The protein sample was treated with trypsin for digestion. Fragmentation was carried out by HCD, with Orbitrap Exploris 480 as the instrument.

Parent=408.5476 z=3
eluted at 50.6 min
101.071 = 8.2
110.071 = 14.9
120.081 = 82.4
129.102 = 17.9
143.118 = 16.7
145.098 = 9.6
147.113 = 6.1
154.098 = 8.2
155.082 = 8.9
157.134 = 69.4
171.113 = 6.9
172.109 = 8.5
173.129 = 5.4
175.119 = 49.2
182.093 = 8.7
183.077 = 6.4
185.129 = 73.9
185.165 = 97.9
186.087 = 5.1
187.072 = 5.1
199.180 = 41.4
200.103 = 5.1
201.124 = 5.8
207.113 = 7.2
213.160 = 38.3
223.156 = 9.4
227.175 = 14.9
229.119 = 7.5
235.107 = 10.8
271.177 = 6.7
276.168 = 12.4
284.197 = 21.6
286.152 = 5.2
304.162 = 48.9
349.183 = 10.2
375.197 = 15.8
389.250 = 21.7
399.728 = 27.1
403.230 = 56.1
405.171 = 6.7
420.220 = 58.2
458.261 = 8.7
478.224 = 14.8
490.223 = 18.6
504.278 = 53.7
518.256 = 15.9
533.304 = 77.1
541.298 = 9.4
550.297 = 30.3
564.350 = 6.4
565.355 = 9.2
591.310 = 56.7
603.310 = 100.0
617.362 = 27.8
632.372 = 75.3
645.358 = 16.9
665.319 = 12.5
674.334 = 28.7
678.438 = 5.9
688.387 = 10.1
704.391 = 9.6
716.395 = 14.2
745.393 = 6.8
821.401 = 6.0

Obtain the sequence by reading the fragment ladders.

Given a precursor m/z of 408.5476 and a charge of 3+, the neutral mass equals 1222.621 Da.

With water plus a proton (19.018) as the starting point, the y ladder from the C-terminus reads:
y1 175.119: +156.101 = R
y2 304.162: +129.043 = E
y3 403.230: +99.068 = V
y4 550.297: +147.067 = F
y5 665.319: +115.022 = D
What remains between the final y ion and the whole peptide (MH+)? 558.31 = a gap (residues unknown)

In the b series, reading runs from the N-terminus and begins at a proton (1.007):
b? 458.261: +457.254 = a gap (residues unknown)
b? 674.334: +216.073 = a gap, perhaps D + T, or E + S
b? 821.401: +147.067 = F
From the last b ion to the whole peptide (MH+, less water): 384.22 = a gap (residues unknown)

Across the two ladders, b 458.261 to the complement of y 665.319: 101.06 = T

The steps fix <457.254>TDFVER, where a mass stands for residues that they leave open.

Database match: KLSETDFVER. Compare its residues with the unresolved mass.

Gap 457.254 -> KLSE (457.254)
Total: 1222.619 Da calculated, 1222.621 Da from the precursor.

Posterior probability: 99%
Peak identities: imm. F at 120.081 | y1 at 175.119 | y2-H2O at 286.152 | y2 at 304.162 | y3 at 403.230 | b4 at 458.261 | b5-H2O at 541.298 | y4 at 550.297 | y5 at 665.319 | b6 at 674.334 | b7 at 821.401